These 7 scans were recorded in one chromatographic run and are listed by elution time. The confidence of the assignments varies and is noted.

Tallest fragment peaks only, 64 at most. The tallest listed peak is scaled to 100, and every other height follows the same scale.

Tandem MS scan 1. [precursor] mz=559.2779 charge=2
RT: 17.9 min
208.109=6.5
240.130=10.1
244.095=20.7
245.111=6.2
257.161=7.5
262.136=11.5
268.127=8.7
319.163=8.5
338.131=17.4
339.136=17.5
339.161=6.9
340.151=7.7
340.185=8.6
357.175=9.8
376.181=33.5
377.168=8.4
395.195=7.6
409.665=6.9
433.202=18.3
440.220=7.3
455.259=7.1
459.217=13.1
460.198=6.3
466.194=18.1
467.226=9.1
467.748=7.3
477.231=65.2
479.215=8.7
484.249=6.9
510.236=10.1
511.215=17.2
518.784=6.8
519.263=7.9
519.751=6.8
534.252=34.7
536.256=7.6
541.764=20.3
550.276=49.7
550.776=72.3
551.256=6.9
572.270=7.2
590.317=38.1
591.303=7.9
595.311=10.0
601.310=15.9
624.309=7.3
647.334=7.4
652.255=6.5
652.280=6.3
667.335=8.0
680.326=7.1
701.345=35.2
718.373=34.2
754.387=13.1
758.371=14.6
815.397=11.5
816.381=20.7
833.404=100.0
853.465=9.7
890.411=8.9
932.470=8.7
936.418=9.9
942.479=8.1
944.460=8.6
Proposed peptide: [Carbamidomethyl]-QVDQLTNDK
Confidence: 75%
Peak annotations:
internal DQ: 244.095
y2-17: 245.111
a2: 257.161
y2: 262.136
b2-17: 268.127
internal DQL: 357.175
y3: 376.181
y4-18: 459.217
y4-17: 460.198
y4: 477.231
b4-18: 510.236
b4-17: 511.215
p-18^2: 550.276
y5: 590.317
b5-17: 624.309
y6-17: 701.345
y6: 718.373
y7-18: 815.397
y7-17: 816.381
y7: 833.404
y8: 932.470

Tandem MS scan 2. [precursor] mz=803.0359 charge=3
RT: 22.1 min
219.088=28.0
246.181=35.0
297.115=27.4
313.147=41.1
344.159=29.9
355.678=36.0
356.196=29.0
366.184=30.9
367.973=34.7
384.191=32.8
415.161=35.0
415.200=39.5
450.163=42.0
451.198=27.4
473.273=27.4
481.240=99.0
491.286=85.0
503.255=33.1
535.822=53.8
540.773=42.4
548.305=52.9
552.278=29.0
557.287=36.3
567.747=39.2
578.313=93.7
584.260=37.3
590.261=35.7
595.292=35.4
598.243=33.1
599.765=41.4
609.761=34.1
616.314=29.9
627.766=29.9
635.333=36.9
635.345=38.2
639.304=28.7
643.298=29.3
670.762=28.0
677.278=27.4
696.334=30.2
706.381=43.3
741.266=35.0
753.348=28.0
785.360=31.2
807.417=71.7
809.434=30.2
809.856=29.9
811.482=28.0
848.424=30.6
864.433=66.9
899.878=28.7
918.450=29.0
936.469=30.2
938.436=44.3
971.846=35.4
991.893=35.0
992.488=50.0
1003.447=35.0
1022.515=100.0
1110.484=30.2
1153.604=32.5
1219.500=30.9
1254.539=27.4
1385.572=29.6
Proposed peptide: APNTPASGANGD[Carbamidomethyl]GSMSQTQSGSTVK
Confidence: 60%
Peak annotations:
y2: 246.181
a4: 356.196
b4-18: 366.184
b4: 384.191
internal ANGD[Carbamidomethyl]: 415.161
y5-18: 473.273
b5: 481.240
y5: 491.286
y10-17^2: 503.255
b6: 552.278
y6: 578.313
b7: 639.304
b8: 696.334
y7: 706.381
y8: 807.417
y9-17: 918.450
b11: 938.436
y21-18^2: 1003.447
y10: 1022.515
b12: 1110.484
b14: 1254.539
b15: 1385.572

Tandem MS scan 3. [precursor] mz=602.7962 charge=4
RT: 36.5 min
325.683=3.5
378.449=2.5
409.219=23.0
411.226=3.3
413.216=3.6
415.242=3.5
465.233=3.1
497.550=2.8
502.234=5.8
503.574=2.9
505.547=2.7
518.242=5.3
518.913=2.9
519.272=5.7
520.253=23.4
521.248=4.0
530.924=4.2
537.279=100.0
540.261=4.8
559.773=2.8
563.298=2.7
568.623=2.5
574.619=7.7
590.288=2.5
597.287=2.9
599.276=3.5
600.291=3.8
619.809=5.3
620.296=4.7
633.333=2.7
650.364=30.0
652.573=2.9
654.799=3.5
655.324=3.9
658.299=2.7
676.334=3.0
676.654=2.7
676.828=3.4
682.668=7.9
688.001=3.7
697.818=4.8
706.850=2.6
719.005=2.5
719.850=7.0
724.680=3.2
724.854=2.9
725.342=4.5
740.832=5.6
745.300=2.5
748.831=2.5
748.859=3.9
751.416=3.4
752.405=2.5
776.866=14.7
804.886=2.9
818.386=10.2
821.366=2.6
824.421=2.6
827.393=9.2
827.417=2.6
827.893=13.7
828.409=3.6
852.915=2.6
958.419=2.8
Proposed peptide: [Carbamidomethyl]-LQEEMLQREEAENTLQSFR
Confidence: 40%
Peak annotations:
y5^2: 325.683
y3: 409.219
internal EMLQ: 502.234
y4-18: 519.272
y4-17: 520.253
y4: 537.279
b9-17^2: 599.276
y5-17: 633.333
y5: 650.364
y6: 751.416

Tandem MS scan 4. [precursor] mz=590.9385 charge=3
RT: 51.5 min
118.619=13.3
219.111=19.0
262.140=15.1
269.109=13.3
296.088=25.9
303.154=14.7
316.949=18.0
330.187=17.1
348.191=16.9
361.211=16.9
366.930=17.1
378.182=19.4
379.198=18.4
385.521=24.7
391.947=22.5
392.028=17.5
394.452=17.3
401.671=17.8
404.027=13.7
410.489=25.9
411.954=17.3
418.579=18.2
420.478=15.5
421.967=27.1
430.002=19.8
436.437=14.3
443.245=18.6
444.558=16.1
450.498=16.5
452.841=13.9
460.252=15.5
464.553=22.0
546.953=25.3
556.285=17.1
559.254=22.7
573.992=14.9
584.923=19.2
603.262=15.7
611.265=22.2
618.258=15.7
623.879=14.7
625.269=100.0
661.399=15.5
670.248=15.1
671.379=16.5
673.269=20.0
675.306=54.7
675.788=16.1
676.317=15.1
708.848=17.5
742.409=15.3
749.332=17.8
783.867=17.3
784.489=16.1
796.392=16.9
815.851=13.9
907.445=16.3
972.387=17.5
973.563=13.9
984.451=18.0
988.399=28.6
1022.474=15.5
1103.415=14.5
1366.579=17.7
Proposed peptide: none found

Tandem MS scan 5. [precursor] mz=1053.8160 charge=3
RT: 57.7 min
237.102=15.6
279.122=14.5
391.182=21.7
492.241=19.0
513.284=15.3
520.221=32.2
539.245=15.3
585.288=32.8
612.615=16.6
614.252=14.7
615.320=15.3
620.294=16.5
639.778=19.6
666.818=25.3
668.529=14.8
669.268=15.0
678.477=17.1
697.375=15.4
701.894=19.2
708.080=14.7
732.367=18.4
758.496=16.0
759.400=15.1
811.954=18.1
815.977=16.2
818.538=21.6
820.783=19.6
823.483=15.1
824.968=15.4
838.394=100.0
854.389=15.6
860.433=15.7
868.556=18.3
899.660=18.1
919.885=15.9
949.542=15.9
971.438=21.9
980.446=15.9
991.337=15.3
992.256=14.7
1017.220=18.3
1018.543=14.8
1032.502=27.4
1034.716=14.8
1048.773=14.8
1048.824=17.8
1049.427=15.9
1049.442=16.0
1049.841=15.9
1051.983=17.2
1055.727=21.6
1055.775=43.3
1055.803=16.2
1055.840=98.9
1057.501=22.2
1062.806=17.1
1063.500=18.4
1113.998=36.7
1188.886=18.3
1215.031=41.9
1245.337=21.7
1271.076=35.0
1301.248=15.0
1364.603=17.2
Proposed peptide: [Carbamidomethyl]-FWEVISDEHGIDPTGSYHGDSDLQLER
Confidence: 40%
Peak annotations:
b2: 391.182
b3: 520.221
y10^2: 585.288
y11^2: 666.818
b5: 732.367
y7: 860.433
y18-18^2: 971.438
y18^2: 980.446
y9: 1032.502
y23^2: 1271.076

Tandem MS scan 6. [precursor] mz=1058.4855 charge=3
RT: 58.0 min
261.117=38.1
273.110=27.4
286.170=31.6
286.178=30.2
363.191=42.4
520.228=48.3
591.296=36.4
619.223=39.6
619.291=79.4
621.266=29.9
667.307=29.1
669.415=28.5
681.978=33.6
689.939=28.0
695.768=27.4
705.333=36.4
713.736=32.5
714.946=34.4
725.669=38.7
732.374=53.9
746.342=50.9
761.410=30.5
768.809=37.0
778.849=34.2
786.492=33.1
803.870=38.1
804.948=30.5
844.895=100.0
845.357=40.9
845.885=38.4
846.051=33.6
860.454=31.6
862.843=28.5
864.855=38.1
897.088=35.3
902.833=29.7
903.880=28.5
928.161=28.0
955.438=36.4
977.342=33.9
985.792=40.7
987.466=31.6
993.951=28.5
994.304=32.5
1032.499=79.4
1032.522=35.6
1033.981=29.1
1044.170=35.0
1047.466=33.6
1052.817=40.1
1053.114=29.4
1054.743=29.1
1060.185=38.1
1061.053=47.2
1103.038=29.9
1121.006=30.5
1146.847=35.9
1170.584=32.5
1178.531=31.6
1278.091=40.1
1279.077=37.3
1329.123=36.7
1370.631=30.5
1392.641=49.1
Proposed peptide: [Carbamidomethyl]-FWEVISDEHGIDPTGTYHGDSDLQLER
Confidence: 40%
Peak annotations:
b3: 520.228
a4: 591.296
b4: 619.291
b5: 732.374
y15^2: 844.895
y7: 860.454
y18^2: 987.466
b17-18^2: 993.951
y9: 1032.499
y19-17^2: 1047.466
p-17^3: 1052.817
y23^2: 1278.091
b11: 1370.631

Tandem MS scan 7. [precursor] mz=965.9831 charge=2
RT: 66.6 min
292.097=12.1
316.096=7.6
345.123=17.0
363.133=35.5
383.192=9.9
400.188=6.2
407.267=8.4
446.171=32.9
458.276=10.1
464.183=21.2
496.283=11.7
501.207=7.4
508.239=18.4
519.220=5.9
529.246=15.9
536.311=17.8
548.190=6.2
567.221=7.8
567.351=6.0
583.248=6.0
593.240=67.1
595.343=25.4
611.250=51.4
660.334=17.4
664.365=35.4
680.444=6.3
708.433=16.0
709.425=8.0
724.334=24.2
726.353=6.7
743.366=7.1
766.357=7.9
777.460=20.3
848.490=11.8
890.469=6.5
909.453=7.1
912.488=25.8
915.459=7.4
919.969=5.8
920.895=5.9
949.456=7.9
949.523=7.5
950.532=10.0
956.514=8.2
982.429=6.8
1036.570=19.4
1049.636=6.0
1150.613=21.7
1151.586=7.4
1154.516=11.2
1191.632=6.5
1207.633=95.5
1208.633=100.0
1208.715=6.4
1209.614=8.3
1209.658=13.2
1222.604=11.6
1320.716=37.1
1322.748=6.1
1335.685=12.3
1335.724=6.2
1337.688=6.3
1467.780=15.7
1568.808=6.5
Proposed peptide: [Carbamidomethyl]-M[Oxidation]SATFIGNSTAIQELFK
Confidence: 75%
Peak annotations:
b2: 292.097
b3-18: 345.123
b3: 363.133
y3: 407.267
b4-18: 446.171
b4: 464.183
y4: 536.311
b5-18: 593.240
b5: 611.250
b6-64: 660.334
y5: 664.365
b6: 724.334
y6: 777.460
y7: 848.490
b9: 982.429
y9: 1036.570
y10: 1150.613
b11: 1154.516
y11: 1207.633
y11 iso1: 1208.633
y12: 1320.716
y13: 1467.780

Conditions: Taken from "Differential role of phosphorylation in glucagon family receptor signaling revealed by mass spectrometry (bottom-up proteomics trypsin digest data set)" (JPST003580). Sampled organism(s): Homo sapiens. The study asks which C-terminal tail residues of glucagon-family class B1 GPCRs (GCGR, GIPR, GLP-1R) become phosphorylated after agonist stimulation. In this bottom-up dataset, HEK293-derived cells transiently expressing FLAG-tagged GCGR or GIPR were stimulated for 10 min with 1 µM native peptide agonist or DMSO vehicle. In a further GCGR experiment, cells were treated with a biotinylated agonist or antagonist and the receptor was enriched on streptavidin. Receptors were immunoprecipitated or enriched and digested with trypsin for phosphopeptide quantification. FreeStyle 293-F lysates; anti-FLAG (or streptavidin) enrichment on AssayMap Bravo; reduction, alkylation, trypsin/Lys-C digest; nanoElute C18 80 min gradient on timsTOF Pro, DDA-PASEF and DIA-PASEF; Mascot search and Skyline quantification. The peptides come from proteins digested with trypsin.